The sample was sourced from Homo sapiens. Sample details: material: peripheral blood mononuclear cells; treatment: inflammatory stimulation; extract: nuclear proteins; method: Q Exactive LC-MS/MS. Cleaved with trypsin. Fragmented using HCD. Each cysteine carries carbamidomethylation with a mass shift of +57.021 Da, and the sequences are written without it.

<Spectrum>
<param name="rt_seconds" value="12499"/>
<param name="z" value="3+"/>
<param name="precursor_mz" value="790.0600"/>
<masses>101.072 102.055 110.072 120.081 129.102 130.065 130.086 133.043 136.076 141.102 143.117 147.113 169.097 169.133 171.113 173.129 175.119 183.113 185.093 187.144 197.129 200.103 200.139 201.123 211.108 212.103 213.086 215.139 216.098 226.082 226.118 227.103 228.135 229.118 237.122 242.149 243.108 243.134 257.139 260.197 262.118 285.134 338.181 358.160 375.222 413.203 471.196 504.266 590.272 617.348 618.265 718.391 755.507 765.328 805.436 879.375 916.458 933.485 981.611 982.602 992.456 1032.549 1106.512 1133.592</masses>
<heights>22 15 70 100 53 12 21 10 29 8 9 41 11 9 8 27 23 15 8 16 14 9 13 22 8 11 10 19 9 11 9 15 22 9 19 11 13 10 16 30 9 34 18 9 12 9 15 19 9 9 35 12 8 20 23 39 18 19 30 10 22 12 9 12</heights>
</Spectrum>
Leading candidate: HFGEFFNLNQTVQSTIEDIK isolated at M+1 [good, 90%]
Modified residues: none
Formula: C107H159N27O34
Protein match: Interferon-induced GTP-binding protein Mx2 (MX2, P20592)
Species: Homo sapiens
Precursor neutral mass: 2367.158 Da (M+1 peak)
Stretches of unproven order: H1-F2, G3-E4
Peak assignments: {"imm(Q)": 101.072, "imm(E)": 102.055, "imm(H)": 110.072, "imm(F)": 120.081, "y1-H2O": 129.102, "y1-NH3": 130.086, "y1": 147.113, "int(TV-CO)": 173.129, "int(TV-H2O)": 183.113, "int(TI-CO)": 187.144, "int(TI-H2O)": 197.129, "int(NL-CO)": 200.139, "int(TV)": 201.123, "int(TI)": 215.139, "int(QS)": 216.098, "int(NL)": 228.135, "int(DI)": 229.118, "int(NQ)": 243.108, "int(IE)": 243.134, "a2": 257.139, "y2": 260.197, "int(FN)": 262.118, "b2": 285.134, "int(IED)": 358.160, "y3": 375.222, "b4": 471.196, "y4": 504.266, "a5": 590.272, "y5": 617.348, "b5": 618.265, "y6": 718.391, "b6": 765.328, "y7": 805.436, "b7": 879.375, "y8-NH3": 916.458, "y8": 933.485, "b8": 992.456, "y9": 1032.549, "b9": 1106.512, "y10": 1133.592}